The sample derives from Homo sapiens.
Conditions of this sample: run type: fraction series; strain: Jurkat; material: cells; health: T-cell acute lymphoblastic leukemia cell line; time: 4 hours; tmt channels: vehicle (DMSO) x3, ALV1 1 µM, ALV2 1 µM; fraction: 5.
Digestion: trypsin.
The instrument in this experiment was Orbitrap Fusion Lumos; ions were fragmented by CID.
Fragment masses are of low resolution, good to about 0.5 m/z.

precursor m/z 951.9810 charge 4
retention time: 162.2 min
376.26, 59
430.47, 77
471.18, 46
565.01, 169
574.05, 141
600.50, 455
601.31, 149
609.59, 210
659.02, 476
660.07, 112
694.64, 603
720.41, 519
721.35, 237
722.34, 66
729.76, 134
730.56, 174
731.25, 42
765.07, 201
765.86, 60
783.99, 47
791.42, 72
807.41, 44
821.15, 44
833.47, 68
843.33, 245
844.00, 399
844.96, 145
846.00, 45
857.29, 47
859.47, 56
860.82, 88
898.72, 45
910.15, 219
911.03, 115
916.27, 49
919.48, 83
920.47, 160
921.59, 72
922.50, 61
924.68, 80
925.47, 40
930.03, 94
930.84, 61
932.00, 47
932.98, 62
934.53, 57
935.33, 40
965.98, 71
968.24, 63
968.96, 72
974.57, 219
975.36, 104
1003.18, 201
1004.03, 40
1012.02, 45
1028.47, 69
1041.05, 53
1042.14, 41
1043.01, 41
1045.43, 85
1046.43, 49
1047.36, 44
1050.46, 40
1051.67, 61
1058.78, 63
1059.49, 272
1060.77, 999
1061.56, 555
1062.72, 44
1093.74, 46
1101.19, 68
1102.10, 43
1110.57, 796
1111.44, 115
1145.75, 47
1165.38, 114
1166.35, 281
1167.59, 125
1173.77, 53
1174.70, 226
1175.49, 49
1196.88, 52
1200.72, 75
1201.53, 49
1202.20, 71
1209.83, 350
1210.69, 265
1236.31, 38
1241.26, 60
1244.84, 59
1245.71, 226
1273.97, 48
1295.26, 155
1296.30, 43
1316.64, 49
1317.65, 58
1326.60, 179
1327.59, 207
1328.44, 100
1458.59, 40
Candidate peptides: {"(tmt)-QISSTLADTAVAAQVN(deam)GEPYDLERPLETDSDLR": "moderate, 75%"}
Precursor neutral mass: 3803.895 Da
Peak assignments:
471.18 → b2
574.05 → b9++
659.02 → b11++
694.64 → b12++
859.47 → b6
910.15 → y15++
920.47 → b17-H2O++
974.57 → y16++
1003.18 → y17++
1045.43 → y9 or b8
1060.77 → y18++
1209.83 → y21++
1316.64 → b11